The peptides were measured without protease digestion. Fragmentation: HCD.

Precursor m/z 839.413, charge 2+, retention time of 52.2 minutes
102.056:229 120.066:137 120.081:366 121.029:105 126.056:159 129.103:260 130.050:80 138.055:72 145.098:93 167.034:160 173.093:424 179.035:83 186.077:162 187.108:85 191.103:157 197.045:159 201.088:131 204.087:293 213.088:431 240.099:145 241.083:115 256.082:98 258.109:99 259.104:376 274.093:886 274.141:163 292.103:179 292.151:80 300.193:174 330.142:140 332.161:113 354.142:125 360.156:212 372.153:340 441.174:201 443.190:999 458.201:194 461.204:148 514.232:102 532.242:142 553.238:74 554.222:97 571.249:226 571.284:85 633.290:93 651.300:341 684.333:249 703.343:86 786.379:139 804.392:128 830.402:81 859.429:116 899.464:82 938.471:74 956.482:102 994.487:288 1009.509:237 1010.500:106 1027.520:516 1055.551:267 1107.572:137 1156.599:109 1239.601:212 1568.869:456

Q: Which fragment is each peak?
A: y1 +T (120.066) | y2 +A (191.103) | y3 +T (292.151) | y6 +PDF (651.300) | y10 (994.487) | y11 +I (1107.572) | b2 +(ac)-AS (201.088) | b3 +G (258.109) | b4 +N (372.153) | b5 +A (443.190) | b6 +Q (571.249) | b7 +I (684.333) | b10 +GKS (956.482) | b11 +A (1027.520) | b13 +PD (1239.601) | y1-H2O (102.056) | y3-H2O (274.141) | y6-H2O (633.290) | b3-H2O (240.099) | b4-H2O (354.142) | b6-H2O (553.238) | b6-NH3 (554.222) | b10-H2O (938.471) | b11-H2O (1009.509) | b11-NH3 (1010.500) | a2 (173.093) | precursor-H2O++ (830.402) | int(PD) (213.088) | int(SGN) (259.104) | int(SGNA) (330.142) | int(PDF) (360.156) | int(PDFT) (461.204) | int(PDFTA) (532.242) | F immonium (120.081)

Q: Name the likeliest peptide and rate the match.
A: (ac)-ASGNAQIGKSAPDFTAT (near certain, 99%)

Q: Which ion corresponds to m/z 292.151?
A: The ion observed at m/z 292.151 is y3. It represents the last 3 residues (TAT), charge 1+.

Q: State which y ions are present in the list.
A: y1, y2, y3, y6, y10 and y11.